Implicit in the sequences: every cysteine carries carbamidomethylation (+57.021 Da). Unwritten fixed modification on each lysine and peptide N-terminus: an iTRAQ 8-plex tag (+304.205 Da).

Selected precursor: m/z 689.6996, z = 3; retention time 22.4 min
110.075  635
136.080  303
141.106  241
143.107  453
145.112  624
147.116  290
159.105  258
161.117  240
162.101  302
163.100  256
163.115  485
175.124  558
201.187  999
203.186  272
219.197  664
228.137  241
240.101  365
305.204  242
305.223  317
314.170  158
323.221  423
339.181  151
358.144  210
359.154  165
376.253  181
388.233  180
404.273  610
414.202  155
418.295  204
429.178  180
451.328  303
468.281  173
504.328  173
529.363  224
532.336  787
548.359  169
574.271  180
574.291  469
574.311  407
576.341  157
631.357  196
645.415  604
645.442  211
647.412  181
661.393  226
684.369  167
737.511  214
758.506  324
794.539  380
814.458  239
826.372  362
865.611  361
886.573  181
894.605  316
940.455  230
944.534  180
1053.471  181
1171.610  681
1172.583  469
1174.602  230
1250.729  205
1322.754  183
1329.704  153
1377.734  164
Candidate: VQIIQQINHDGEVNR
Probability: 0.90
Close rivals: none in contention
Modified residues: only the fixed ones
Molecular formula: C81[13C]7H147N28[15N]O28
Theoretical neutral mass: 2066.1176 Da
Precursor error: -19.6 ppm
Bond coverage: 8 of 14
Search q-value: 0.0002
From protein: Histone-binding protein RBBP4-like N-terminal domain-containing protein (Ahy_A03g010403, A0A445DM15)
Location: 116-130
Neutral mass: 2066.077 Da
Order not fixed by the main ion series: Q6-N8, H9-D10, G11-E12, V13-R15
Peak identities:
y3	388.233
y5	574.291
y7	826.372
b1	404.273
b2	532.336
b3	645.415
b4	758.506
b5	886.573

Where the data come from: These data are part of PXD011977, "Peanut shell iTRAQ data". In terms of species, the sample is from Arachis hypogaea. The sample: run type: fraction series; material: shell; extract: high-pH reversed-phase peptide fraction; itraq channels: mixed treatment conditions. Digestion protease: trypsin. Instrument | TripleTOF 5600.